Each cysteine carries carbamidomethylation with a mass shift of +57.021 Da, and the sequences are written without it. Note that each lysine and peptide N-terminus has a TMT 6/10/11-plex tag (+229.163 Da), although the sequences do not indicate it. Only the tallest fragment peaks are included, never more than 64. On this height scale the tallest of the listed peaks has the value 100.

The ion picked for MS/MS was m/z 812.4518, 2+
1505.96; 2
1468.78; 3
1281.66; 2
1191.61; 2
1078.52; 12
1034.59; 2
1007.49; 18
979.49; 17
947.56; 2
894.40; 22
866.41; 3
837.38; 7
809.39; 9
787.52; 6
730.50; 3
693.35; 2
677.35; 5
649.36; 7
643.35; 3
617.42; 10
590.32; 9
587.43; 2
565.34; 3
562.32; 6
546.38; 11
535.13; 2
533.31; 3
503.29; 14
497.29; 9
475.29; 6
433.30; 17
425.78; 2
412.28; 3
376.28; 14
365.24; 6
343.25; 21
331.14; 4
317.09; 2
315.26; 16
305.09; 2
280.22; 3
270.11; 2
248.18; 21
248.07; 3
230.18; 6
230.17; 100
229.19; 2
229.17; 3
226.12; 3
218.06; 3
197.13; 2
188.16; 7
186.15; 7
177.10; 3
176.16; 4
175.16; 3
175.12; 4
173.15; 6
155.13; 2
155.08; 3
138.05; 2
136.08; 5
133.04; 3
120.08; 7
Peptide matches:
1. LCSSCGLALGK - near certain
Mass error: +0.0 ppm; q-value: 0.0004; Source protein: LIM and calponin homology domains 1 (Limch1, A0A8I5XVC5)
Peak labels: {"133.04": "C(cam) immonium", "218.06": "CG internal", "230.17": "tag ion", "248.07": "CS internal", "305.09": "SCG internal", "315.26": "a1", "331.14": "CGL internal", "343.25": "b1", "376.28": "y1", "433.30": "y2", "475.29": "a2", "503.29": "b2", "546.38": "y3", "562.32": "a3", "590.32": "b3", "617.42": "y4", "649.36": "a4", "677.35": "b4", "730.50": "y5", "787.52": "y6", "809.39": "a5", "837.38": "b5", "866.41": "a6", "894.40": "b6", "947.56": "y7", "979.49": "a7", "1007.49": "b7", "1034.59": "y8", "1078.52": "b8", "1191.61": "b9", "1281.66": "y10"}

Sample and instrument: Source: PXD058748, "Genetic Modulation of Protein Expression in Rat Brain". Species sampled: Rattus norvegicus. The sample: material: whole brain. enzyme=trypsin. Measured on Orbitrap Fusion (HCD).